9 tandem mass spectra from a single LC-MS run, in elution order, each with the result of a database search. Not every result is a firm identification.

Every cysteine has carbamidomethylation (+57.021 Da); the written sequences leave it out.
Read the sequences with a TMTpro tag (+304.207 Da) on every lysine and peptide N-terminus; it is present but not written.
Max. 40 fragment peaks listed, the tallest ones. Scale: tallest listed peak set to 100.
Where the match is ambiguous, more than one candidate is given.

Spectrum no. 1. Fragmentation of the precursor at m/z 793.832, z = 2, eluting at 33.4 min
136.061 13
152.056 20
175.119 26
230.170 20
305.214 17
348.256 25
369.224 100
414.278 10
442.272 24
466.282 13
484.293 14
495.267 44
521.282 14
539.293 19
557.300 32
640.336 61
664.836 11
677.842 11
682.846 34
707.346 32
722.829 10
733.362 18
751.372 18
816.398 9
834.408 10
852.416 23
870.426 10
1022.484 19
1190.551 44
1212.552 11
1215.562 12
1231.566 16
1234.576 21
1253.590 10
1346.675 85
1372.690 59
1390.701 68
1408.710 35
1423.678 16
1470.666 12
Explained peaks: y3 (369.224); b3-H3PO4 (640.336); b2 (557.300); y1 (175.119); b1 (442.272); b5-H3PO4 (852.416); b2-H2O (539.293); y7-H3PO4 (751.372); tag ion (305.214); a1 (414.278)
First choice: HDT(ph)PDTS(ph)PPR
Reliability: 0.90
Competing matches: HDT(ph)PDT(ph)SPPR [0.10]
The fragments leave the site open.
From protein: BUD13 homolog (Bud13, Q8R149); Stretches of unproven order: T3-S7

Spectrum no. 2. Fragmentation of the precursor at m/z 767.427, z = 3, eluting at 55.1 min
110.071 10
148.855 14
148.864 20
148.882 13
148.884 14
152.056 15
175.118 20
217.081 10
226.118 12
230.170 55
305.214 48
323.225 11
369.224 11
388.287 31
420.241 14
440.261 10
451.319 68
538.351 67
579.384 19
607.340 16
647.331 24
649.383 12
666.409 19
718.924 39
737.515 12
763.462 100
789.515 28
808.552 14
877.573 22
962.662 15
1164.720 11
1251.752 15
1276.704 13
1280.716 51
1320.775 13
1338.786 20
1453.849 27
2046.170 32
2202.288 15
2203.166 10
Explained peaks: y4 (763.462); y1 (451.319); y2 (538.351); tag ion (305.214); b3-H3PO4 (877.573); b8-H3PO4 (1338.786); y3 (666.409); b7-H3PO4 (1251.752); b2 (808.552); y3-NH3 (649.383); b1 (737.515); b6-H3PO4 (1164.720)
First choice: KAS(ph)LSSSSTPQSK
Reliability: 0.25
Competing matches: KASLS(ph)SSSTPQSK [0.25]; KASLSS(ph)SSTPQSK [0.15]; KASLSSS(ph)STPQSK [0.10]
The fragments leave the site open.

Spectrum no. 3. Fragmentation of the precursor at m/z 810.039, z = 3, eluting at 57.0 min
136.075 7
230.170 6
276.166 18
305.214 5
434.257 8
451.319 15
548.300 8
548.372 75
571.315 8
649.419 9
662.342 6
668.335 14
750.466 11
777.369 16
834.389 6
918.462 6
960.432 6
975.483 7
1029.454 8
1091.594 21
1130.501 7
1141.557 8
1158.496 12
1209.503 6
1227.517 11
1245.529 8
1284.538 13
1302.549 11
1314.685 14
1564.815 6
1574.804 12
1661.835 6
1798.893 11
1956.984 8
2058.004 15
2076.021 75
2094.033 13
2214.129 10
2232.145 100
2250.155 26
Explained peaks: y10-H3PO4 (1091.594); y2 (276.166); y6-H3PO4 (668.335); b1 (434.257); b8-H3PO4 (1141.557); b2 (571.315); immonium Y (136.075); b6 (975.483); b12-H3PO4 (1564.815); b5 (918.462); tag ion (305.214)
First choice: EHSPYGPS(ph)PLGRPPS(ph)ETR
Reliability: 0.90
From protein: Melanoma inhibitory activity protein 2 (Mia2, Q91ZV0); Stretches of unproven order: S3-Y5, P7-E16, T17-R18

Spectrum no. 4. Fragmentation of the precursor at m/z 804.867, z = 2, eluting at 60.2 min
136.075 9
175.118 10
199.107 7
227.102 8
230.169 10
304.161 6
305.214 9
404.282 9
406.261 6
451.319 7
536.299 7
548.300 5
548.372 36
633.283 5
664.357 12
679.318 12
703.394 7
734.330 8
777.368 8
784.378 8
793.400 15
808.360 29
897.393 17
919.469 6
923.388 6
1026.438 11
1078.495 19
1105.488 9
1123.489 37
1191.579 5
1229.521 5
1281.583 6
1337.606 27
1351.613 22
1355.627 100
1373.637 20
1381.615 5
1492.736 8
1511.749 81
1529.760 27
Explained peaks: y7 (808.360); y6 (679.318); y1 (175.118); tag ion (305.214); y10-H3PO4 (1105.488); b4-H3PO4 (703.394); b1 (406.261); y8 (923.388); b6-H3PO4 (919.469)
First choice: TLS(ph)DESLCSGR
Reliability: 0.90
From protein: Signal-induced proliferation-associated 1-like protein 3 (Sipa1l3, G3X9J0); Stretches of unproven order: L2-S3, S6-G10

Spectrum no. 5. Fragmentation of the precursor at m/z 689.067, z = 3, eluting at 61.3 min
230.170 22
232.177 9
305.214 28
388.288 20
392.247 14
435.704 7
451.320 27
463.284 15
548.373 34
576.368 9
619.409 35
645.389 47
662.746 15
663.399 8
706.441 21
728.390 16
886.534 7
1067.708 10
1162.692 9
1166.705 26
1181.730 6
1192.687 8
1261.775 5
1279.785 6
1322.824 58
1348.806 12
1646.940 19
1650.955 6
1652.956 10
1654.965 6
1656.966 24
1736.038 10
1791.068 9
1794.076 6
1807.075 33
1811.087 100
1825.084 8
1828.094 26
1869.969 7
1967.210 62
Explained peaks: y7 (1322.824); b4-H3PO4 (645.389); y3 (619.409); a3 (548.373); tag ion (305.214); y1 (451.320); y4 (706.441); b2 (463.284); b1 (392.247); b8-H3PO4 (1348.806); b3 (576.368); b7-H3PO4 (1261.775)
First choice: SALS(ph)PSKSPAK
Reliability: 0.75
Competing matches: SALSPS(ph)KSPAK [0.15]; SALSPSKS(ph)PAK [0.10]
The fragments leave the site open.
From protein: E3 SUMO-protein ligase RanBP2 (Ranbp2, Q9ERU9)

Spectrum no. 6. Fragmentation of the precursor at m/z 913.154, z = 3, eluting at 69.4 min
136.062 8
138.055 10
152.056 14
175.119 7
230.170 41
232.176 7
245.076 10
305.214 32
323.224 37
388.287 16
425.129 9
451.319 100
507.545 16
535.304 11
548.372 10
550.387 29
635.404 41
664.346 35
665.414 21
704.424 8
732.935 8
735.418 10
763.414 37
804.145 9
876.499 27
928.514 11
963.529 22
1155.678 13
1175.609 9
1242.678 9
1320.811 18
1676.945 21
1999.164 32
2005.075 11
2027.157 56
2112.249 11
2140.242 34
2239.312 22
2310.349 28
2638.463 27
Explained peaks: y1 (451.319); y3 (635.404); b4 (763.414); b3 (664.346); tag ion (305.214); b5 (876.499); b6 (963.529); y11-H3PO4 (1676.945); y7-H3PO4 (1320.811); b14-H3PO4 (2005.075); b2 (535.304); a4 (735.418); b8 (1175.609); y4-H3PO4 (704.424); y9-H3PO4++ (732.935)
First choice: TEEVLSPDGSPSKS(ph)PSK
Reliability: 0.90
From protein: Gamma-adducin (Add3, Q9QYB5); Stretches of unproven order: T1-E2, P7-D8, G9-S14, P15-S16

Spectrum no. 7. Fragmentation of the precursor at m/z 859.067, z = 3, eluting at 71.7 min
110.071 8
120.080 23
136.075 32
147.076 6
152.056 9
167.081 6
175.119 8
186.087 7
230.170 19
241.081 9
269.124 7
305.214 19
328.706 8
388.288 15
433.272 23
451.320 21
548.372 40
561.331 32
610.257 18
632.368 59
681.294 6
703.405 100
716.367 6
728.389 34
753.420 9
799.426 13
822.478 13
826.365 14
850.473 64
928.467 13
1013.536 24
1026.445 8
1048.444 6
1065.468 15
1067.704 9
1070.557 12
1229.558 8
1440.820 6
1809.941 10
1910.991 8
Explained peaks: b4 (703.405); b5 (850.473); b3 (632.368); immonium Y (136.075); b2 (561.331); b6 (1013.536); b1 (433.272); immonium F (120.080); tag ion (305.214); y5-H3PO4 (610.257); y10-H3PO4 (1065.468); a5 (822.478); b7 (1070.557); immonium H (110.071); int GQ (186.087); y1 (147.076); y6-H3PO4 (681.294)
First choice: QQAAFYGQTLGQAQAHS(ph)QEQ
Reliability: 0.99
From protein: Far upstream element (FUSE) binding protein 3 (Fubp3, A2AJ72); Stretches of unproven order: Q8-E19

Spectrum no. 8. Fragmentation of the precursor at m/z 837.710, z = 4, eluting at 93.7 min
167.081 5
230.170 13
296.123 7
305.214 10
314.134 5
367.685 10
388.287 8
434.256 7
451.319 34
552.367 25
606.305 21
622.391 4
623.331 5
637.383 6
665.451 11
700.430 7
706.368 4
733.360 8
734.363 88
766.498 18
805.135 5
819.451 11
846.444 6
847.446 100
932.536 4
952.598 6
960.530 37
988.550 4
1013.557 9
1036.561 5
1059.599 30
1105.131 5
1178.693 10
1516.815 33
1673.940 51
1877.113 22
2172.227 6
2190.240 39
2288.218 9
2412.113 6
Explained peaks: b5 (847.446); b4 (734.363); b6 (960.530); y1 (451.319); b7 (1059.599); y2 (552.367); b3 (606.305); y4 (766.498); a5 (819.451); y3 (665.451); tag ion (305.214); y8 (1178.693); b1 (434.256); int PSE-H2O (296.123); y6 (952.598); int PSE (314.134); a6 (932.536); a4 (706.368); y12++ (988.550)
First choice: EGDQLIVPSEPTKS(ph)PESVTLTK
Reliability: 0.85
Competing matches: EGDQLIVPSEPT(ph)KSPESVTLTK [0.10]
The fragments leave the site open.
From protein: DNA ligase 1 (Lig1, P37913); Stretches of unproven order: G2-D3, P8-E10, P11-S14, P15-E16, S17-V18

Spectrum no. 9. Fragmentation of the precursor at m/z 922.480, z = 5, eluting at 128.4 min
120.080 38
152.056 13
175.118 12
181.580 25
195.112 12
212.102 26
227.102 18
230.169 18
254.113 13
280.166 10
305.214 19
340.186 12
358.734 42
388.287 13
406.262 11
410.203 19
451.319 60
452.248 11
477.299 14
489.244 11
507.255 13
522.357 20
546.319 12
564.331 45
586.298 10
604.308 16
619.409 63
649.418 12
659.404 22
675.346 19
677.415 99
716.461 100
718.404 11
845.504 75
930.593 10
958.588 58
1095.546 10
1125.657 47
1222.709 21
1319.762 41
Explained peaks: y4 (716.461); b4 (677.415); b6 (845.504); y3 (619.409); y1 (451.319); b7 (958.588); y8 (1125.657); b3 (564.331); y4++ (358.734); y10 (1319.762); immonium F (120.080); int PN (212.102); b4-H2O (659.404); y9 (1222.709); y2 (522.357); int PPSQ (410.203); tag ion (305.214); int PE (227.102); int PPPPSQ (604.308); b2 (477.299); int PPPSQ (507.255); a4 (649.418); b3-H2O (546.319); int PP (195.112); int PEL (340.186); int PPSVA (452.248); b1 (406.262); a7 (930.593)
First choice: TASLPAIPNPFPELTGAAPGS(ph)PPSVAPS(ph)SLPPPPSQPPAK
Reliability: 0.20
Competing matches: TASLPAIPNPFPELTGAAPGS(ph)PPS(ph)VAPSSLPPPPSQPPAK [0.20]; TASLPAIPNPFPELTGAAPGS(ph)PPSVAPSS(ph)LPPPPSQPPAK [0.20]; TASLPAIPNPFPELT(ph)GAAPGS(ph)PPSVAPSSLPPPPSQPPAK [0.10]
The fragments leave the site open.

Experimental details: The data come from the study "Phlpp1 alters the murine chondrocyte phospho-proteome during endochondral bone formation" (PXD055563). The analysed material came from Mus musculus. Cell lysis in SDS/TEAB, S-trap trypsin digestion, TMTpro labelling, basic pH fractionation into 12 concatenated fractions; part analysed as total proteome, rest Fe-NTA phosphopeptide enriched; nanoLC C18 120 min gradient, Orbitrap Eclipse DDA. Sample details: material: chondrocytes; extract: phosphopeptide enriched (Fe-NTA); fraction: 08. The protein sample was treated with trypsin for digestion.